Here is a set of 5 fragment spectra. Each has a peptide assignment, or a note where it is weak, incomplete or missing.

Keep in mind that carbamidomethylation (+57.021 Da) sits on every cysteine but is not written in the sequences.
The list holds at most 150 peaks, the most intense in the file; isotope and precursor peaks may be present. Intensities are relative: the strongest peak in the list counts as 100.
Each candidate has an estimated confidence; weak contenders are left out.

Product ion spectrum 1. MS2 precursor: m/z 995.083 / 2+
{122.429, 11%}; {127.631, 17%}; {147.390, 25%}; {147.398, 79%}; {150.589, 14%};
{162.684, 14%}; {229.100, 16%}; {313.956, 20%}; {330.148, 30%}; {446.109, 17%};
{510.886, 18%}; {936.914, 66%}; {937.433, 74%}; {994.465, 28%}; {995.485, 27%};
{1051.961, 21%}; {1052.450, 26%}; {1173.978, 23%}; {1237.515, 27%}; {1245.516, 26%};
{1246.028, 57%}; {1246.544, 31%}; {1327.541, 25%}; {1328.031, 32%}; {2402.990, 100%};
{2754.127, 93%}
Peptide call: none found
Measured neutral mass: 1988.151 Da

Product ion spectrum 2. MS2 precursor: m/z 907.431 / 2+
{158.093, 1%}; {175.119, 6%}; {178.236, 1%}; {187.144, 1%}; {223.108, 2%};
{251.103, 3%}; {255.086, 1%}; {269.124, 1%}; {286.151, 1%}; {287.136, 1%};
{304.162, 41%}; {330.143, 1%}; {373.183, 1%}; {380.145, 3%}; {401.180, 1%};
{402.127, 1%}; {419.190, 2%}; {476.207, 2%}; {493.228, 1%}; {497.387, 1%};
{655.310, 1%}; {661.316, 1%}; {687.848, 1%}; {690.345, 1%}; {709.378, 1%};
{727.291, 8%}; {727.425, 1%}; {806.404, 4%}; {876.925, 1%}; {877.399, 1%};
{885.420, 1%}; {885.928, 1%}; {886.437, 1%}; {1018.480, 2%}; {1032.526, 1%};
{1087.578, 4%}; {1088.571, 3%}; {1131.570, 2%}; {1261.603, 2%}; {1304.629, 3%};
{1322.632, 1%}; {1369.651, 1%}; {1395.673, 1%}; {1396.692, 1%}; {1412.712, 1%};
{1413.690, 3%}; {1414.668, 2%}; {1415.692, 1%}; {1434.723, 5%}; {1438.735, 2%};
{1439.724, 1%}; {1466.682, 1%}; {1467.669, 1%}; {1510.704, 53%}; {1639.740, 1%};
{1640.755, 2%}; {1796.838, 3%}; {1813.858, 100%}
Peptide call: unidentified
Measured neutral mass: 1812.847 Da

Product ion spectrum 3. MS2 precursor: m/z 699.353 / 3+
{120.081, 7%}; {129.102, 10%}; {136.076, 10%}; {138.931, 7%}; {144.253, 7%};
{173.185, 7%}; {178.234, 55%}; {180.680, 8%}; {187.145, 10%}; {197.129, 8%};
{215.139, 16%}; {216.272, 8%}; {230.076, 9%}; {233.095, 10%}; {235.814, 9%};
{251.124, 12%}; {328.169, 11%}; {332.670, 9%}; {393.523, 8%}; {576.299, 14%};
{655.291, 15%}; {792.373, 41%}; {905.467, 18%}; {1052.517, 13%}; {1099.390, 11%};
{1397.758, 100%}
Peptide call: no peptide assigned
Measured neutral mass: 2095.037 Da

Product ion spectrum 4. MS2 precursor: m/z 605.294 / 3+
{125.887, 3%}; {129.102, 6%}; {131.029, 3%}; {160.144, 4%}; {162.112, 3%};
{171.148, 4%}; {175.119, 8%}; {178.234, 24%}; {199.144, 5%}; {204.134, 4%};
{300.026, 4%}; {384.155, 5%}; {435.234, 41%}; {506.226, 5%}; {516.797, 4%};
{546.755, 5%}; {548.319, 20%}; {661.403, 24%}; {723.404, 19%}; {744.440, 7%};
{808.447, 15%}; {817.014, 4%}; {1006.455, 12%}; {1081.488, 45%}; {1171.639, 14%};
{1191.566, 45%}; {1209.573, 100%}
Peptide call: not identified
Measured neutral mass: 1812.860 Da

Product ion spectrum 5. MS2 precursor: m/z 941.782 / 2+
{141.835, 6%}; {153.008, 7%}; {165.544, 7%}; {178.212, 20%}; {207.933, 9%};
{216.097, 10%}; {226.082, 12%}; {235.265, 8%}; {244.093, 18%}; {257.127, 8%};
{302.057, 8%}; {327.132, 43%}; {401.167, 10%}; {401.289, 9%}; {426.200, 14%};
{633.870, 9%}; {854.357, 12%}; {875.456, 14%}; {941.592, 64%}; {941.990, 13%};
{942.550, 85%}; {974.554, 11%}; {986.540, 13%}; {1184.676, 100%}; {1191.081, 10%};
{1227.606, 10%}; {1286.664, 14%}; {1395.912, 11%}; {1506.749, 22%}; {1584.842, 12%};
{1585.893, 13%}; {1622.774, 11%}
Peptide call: no confident match
Measured neutral mass: 1881.549 Da

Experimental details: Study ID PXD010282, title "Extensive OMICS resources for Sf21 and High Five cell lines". The study covers Spodoptera frugiperda and Trichoplusia ni. Peptides were generated by digestion with trypsin. Charge deconvolution was applied to those fragments whose charge was readable.